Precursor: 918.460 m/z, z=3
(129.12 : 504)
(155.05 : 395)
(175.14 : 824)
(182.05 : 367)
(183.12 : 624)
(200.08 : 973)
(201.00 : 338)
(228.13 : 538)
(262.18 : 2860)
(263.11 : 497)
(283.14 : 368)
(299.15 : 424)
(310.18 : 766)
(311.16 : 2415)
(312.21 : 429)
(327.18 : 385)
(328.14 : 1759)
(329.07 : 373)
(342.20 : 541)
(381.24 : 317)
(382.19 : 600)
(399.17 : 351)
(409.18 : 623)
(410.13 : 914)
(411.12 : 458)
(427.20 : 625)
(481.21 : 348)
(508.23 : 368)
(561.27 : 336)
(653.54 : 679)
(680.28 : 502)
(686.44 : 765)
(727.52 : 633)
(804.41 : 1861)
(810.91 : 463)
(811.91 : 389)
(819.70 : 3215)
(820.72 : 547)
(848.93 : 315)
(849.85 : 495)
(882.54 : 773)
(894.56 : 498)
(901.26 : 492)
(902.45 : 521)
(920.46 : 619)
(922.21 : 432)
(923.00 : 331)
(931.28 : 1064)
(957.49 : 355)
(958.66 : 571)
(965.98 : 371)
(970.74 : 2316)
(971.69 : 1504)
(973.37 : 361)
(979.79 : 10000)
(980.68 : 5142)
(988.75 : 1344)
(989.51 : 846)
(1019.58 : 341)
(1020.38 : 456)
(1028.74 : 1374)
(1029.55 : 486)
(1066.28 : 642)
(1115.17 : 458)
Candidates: none found
Neutral mass: 2752.358 Da

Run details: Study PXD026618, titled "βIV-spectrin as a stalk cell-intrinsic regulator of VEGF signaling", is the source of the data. The sample derives from Mus musculus. Analysis was carried out on Orbitrap Fusion Lumos. Fragment masses are of low resolution, good to about 0.5 m/z.